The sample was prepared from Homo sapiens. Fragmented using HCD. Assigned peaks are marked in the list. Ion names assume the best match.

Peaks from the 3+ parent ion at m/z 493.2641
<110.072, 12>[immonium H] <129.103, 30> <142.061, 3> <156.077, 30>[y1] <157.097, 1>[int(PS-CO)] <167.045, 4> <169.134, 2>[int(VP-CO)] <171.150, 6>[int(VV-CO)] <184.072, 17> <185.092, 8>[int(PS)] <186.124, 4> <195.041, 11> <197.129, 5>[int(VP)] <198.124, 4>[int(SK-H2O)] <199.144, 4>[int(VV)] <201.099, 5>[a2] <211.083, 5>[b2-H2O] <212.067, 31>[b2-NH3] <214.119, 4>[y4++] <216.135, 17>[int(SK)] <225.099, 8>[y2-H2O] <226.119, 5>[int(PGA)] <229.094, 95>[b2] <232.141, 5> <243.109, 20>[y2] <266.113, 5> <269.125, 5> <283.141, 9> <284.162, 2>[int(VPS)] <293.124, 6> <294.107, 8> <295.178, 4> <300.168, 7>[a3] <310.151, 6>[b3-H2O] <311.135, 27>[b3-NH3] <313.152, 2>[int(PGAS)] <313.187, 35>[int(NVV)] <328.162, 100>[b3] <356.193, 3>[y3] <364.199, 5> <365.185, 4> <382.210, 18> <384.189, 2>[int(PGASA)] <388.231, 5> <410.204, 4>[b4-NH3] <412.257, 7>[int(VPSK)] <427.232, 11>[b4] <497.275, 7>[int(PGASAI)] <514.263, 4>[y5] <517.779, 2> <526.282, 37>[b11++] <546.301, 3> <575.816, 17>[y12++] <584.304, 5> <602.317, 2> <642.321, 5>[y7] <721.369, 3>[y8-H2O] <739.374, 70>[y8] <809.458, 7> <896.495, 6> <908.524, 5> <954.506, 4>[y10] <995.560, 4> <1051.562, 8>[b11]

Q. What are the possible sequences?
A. NNVVPSKPGASAISH (confident, 99%)

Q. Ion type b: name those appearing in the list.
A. b2, b3, b4 and b11.

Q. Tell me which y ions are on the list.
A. y1, y2, y3, y4, y5, y7, y8, y10 and y12.

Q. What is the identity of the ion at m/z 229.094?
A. Identity of m/z 229.094: b2 - the first 2 residues (NN), charge 1+.